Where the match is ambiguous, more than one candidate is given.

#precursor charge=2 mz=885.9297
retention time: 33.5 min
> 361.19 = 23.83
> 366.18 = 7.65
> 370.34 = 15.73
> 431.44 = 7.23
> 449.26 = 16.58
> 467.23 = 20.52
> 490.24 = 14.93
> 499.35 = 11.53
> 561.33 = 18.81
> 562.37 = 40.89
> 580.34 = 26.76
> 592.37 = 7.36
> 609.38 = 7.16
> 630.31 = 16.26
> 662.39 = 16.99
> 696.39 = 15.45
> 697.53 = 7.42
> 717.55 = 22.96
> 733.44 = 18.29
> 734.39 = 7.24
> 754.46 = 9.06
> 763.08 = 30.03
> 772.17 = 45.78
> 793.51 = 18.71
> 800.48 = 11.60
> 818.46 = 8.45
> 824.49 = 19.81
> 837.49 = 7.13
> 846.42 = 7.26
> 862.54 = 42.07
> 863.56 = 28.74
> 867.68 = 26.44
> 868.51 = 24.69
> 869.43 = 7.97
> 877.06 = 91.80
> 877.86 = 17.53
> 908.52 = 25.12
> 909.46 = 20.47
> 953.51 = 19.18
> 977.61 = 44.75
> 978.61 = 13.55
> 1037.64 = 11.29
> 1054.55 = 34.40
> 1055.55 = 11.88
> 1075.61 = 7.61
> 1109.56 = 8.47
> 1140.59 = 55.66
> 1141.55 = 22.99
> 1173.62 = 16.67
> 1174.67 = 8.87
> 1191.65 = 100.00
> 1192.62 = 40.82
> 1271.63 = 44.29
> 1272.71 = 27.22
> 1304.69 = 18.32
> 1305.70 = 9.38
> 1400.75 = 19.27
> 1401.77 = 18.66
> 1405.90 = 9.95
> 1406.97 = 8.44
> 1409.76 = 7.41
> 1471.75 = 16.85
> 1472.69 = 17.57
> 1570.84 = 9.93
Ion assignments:
y2 361.19
y4 609.38
y5 696.39
y6 824.49
y7 953.51
y8 1054.55
y9 1191.65
y10 1304.69
y12²⁺ 772.17
b3 366.18
b4 467.23
b5 580.34
b6 717.55
b7 818.46
b9 1075.61
y4-NH3 592.37
y9-H2O 1173.62
y12-H2O²⁺ 763.08
b4-H2O 449.26
b5-H2O 562.37
b7-H2O 800.48
parent-H2O²⁺ 877.06
y5 isotope 697.53
y8 isotope 1055.55
y9-H2O isotope 1174.67
y9 isotope 1192.62
y10 isotope 1305.70
Sequences that fit:
  LDHTIHTEQSFTWR, probability 99%
Modified residues: none | Formula: C79H115N23O24 | Calculated mass: 1769.8485 Da | Precursor mass error: -2.1 ppm | Share of listed intensity explained: 49% | Cleavages seen: 10 of 13 | Source protein: UPF0336 protein H641_09305 (H641_09305, U1ETZ8) | Protein's organism: Cutibacterium granulosum | Residues whose order the peaks leave open: L1-D2, F11-T12, W13-R14

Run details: The sample originates from Cutibacterium granulosum DSM 20700. Digested with trypsin. Acquired on Orbitrap Fusion Lumos with CID. Low-resolution MS/MS; allow 0.5 m/z on fragment masses.